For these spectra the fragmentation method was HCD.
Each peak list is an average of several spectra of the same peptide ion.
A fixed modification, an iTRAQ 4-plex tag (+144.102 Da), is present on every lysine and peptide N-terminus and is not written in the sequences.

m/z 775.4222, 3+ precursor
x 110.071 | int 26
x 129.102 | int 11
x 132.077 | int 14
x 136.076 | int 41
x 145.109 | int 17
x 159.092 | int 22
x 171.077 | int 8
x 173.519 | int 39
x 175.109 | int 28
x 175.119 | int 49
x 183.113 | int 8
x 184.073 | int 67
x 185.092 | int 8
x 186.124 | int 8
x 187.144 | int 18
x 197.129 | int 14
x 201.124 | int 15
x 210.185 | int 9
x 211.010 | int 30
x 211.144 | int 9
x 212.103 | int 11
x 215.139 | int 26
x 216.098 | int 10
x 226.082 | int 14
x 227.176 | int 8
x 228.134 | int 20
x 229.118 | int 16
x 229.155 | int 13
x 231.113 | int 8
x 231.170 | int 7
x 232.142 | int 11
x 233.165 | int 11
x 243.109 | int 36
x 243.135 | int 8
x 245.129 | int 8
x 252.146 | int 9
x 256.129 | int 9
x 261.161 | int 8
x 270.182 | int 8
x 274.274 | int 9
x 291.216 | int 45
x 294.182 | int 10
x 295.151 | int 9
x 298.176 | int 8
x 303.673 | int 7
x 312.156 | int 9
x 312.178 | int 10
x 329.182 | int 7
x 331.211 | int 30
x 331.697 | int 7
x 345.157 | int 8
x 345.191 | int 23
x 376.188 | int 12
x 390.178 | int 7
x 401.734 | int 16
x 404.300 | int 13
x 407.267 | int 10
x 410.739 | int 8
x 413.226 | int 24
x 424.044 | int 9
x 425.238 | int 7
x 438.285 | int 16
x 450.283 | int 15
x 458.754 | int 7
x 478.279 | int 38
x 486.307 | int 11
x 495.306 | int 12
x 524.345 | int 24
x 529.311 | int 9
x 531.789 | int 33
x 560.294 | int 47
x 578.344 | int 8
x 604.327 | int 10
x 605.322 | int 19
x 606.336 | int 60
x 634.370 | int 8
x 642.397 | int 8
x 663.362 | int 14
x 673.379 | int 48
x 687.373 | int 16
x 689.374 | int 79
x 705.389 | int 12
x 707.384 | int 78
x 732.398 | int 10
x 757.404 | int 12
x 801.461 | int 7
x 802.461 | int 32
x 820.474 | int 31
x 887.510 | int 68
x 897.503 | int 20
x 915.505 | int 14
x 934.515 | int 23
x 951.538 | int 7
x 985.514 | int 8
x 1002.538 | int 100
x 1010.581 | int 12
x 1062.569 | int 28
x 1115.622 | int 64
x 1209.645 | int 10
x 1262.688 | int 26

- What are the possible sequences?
  SVFQTINQFLDLTLFTHR
Chance of being right: 99%
Other candidates: none in contention

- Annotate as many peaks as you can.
  110.071 is immonium H, 145.109 is whole tag, 175.119 is y1, 187.144 is internal-TI-CO, 197.129 is internal-TI-H2O, 201.124 is internal-LD-CO, 215.139 is internal-TI, 228.134 is internal-IN, 229.118 is internal-LD, 232.142 is b1, 233.165 is internal-FL-CO, 243.109 is internal-NQ, 261.161 is internal-FL, 295.151 is y2-NH3, 312.178 is y2, 329.182 is internal-TIN, 331.211 is b2, 376.188 is internal-FLD, 390.178 is internal-NQF, 413.226 is y3, 450.283 is a3, 478.279 is b3, 560.294 is y4, 578.344 is a4, 606.336 is b4, 673.379 is y5, 689.374 is b5-H2O, 707.384 is b5, 757.404 is y6-NH3, 802.461 is b6-H2O, 820.474 is b6, 887.510 is y7, 934.515 is b7, 985.514 is y8-NH3, 1002.538 is y8, 1062.569 is b8, 1115.622 is y9, 1209.645 is b9, 1262.688 is y10

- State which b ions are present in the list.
  b1, b2, b3, b4, b5, b6, b7, b8 and b9.